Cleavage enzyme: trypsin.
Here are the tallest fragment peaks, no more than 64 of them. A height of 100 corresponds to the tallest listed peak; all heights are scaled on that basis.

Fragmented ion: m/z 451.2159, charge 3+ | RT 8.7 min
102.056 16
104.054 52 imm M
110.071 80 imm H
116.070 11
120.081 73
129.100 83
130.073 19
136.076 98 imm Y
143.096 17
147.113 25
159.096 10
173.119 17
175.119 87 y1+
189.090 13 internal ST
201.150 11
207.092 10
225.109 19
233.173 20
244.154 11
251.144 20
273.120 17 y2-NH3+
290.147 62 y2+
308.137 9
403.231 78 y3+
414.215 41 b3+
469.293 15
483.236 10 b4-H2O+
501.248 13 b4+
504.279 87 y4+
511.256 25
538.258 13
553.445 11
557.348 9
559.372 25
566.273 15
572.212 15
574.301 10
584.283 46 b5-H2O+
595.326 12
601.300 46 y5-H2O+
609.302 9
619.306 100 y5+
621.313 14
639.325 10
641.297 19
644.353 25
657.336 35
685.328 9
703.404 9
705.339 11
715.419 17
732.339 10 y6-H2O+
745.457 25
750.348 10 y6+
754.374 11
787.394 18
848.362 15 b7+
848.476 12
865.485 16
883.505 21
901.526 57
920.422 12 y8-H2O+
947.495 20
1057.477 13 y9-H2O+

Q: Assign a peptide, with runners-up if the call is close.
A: YIHSTMDTLDR - very strong, 99%

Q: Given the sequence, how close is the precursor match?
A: The error is +1.5 ppm, given a calculated m/z of 451.2152.

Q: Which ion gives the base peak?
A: The signal at m/z 619.306 corresponds to y5+, namely the last 5 residues (DTLDR), charge 1+.

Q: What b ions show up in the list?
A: b3, b4 and b7.

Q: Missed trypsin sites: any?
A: No, none.